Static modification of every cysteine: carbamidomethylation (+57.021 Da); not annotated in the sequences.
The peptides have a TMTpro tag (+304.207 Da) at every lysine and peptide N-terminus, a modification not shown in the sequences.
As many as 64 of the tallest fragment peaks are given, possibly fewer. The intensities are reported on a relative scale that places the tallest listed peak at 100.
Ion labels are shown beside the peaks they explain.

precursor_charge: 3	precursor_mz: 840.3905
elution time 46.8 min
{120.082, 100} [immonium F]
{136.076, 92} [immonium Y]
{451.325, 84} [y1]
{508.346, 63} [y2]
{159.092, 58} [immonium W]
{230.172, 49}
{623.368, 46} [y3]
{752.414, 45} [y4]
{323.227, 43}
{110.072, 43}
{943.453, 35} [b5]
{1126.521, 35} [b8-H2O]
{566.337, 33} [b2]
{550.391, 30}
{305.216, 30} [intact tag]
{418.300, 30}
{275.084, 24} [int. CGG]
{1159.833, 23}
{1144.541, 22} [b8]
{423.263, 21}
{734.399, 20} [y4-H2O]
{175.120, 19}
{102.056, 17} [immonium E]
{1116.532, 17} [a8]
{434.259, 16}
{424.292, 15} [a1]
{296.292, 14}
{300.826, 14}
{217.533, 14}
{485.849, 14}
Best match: FNFDDGGSYCGGWEDGK
Probability: 0.90
Runners-up: -
Modifications: only the fixed ones
Calculated monoisotopic mass: 2518.1356 Da
Mass error: +5.6 ppm
Share of listed intensity explained: 69%
Cleavages seen: 7 of 16
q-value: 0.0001
Protein: Junctophilin-3 (Jph3, Q9ET77)
Protein's organism: Mus musculus
Precursor neutral mass: 2518.150 Da

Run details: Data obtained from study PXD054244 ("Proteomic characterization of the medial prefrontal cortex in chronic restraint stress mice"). organism=Mus musculus. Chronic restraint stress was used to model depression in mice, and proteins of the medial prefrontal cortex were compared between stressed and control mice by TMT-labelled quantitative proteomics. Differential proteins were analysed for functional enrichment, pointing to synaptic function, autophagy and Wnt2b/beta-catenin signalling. Sample conditions: material: medial prefrontal cortex. The digesting enzyme was trypsin. Measured on Orbitrap Fusion Lumos.